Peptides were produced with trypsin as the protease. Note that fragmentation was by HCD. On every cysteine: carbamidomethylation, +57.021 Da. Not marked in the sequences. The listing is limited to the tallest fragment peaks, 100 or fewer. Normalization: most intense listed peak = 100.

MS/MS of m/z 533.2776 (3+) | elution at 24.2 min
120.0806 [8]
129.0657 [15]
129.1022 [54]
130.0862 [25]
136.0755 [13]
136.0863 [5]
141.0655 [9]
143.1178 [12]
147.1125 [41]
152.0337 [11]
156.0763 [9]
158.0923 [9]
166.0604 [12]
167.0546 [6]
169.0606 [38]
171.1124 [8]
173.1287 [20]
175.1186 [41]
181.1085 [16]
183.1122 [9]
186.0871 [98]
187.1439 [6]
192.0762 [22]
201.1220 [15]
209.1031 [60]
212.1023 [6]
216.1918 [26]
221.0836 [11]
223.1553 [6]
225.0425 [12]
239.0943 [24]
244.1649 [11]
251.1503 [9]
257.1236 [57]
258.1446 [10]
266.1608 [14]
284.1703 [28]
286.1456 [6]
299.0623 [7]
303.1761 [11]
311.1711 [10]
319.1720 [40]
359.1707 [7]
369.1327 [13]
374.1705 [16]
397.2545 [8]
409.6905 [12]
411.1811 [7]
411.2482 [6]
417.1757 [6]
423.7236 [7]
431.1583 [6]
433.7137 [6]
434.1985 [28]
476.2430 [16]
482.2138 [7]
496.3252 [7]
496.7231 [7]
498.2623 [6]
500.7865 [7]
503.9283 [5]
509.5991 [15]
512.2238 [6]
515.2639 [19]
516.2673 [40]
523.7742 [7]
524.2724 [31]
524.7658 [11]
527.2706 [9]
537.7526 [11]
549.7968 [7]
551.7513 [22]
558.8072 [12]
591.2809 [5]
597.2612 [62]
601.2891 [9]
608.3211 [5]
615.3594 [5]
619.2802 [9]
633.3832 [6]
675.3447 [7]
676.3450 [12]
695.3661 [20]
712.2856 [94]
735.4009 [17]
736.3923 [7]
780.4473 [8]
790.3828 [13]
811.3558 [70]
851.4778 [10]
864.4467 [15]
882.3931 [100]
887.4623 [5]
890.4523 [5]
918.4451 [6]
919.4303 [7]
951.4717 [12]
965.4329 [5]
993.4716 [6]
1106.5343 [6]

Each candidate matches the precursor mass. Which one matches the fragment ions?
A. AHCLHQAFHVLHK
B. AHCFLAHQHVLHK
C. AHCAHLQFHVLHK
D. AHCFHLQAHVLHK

AHCLHQAFHVLHK (A). b and y ions matched: 19 for A, 12 for B, 14 for C and 12 for D.

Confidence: very strong
Ions assigned:
m/z 120.0806: F immonium
m/z 129.1022: y1-H2O
m/z 130.0862: y1-NH3
m/z 147.1125: y1
m/z 181.1085: a2
m/z 209.1031: b2
m/z 266.1608: y2-H2O
m/z 284.1703: y2
m/z 369.1327: b3
m/z 374.1705: b6²⁺
m/z 397.2545: y3
m/z 409.6905: b7²⁺
m/z 411.1811: internal HCL
m/z 482.2138: b4
m/z 496.3252: y4
m/z 509.5991: y12³⁺
m/z 527.2706: parent-H2O³⁺
m/z 551.7513: b9²⁺
m/z 558.8072: y9²⁺
m/z 591.2809: a5
m/z 601.2891: b10²⁺
m/z 615.3594: y10²⁺
m/z 619.2802: b5
m/z 633.3832: y5
m/z 695.3661: y11²⁺
m/z 780.4473: y6
m/z 851.4778: y7
m/z 965.4329: b8
Probably mixed in: GQAVDYDGSR [z=2] - y1 175.1186, b2 186.0871, b3 257.1236, y3 319.1720, y4 434.1985, y5 597.2612, y6 712.2856, y7 811.3558, y8 882.3931